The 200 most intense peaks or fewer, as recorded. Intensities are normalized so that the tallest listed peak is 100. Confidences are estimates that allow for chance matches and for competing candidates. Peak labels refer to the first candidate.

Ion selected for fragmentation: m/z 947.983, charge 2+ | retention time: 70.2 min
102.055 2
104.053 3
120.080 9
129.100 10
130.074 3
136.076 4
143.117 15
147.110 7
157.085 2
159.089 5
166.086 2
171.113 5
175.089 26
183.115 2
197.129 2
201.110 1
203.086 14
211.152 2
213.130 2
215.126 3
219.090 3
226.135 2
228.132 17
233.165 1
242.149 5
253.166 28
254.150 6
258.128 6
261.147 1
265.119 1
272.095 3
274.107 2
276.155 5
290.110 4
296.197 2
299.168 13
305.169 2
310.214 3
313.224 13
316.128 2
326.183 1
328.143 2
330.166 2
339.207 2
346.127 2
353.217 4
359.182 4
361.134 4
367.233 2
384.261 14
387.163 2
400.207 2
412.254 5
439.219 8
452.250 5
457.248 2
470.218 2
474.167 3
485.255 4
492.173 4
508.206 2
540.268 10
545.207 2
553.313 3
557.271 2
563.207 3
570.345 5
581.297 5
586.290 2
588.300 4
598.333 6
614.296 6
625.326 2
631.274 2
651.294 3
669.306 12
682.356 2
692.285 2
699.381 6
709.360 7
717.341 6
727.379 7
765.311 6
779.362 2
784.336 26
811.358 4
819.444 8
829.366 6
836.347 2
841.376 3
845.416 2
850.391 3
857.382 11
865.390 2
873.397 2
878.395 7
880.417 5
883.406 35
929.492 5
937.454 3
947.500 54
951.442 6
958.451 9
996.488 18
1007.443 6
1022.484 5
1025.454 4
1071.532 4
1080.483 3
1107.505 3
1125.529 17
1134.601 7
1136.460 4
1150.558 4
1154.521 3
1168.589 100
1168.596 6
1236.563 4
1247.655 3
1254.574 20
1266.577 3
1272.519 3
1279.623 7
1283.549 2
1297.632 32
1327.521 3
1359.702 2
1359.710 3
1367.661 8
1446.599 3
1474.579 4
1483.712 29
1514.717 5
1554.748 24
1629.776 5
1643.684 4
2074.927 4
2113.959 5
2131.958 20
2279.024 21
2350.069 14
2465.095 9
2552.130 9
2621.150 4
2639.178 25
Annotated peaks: 452.250 = y4, 581.297 = y5, 958.451 = y8, 1071.532 = y9, 1168.589 = y10, 1297.632 = y11, 1483.712 = y12, 1554.748 = y13, 171.113 = b2, 228.132 = b3, 412.254 = b5, 598.333 = b6, 727.379 = b7, 1279.623 = y11-H2O, 709.360 = b7-H2O, 143.117 = a2, 384.261 = a5, 699.381 = a7, 242.149 = internal GIA, 588.300 = internal PLTFE, 717.341 = internal PLTFEE, 102.055 = imm(E), 120.080 = imm(F), 136.076 = imm(Y), 159.089 = imm(W)
Matches:
- GLGIAWEPLTFEEYAAK [99%]
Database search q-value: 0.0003
Neutral mass: 1893.951 Da
Stretches of unproven order: G1-L2, T10-E12, Y14-K17
Further peaks fit a co-eluting peptide: AMSSDAFGSDDKDFLEEIVDETYEK [z=3] - 203.086 = b2, 276.155 = y2, 439.219 = y3, 492.173 = b5, 540.268 = y4, 669.306 = y5, 784.336 = y6, 883.406 = y7, 996.488 = y8, 1125.529 = y9, 1254.574 = y10, 1367.661 = y11, 1474.579 = b14, 1514.717 = y12, 2074.927 = y17, 2131.958 = y18, 2279.024 = y19, 2350.069 = y20, 2465.095 = y21, 2552.130 = y22

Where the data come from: The protease here was trypsin.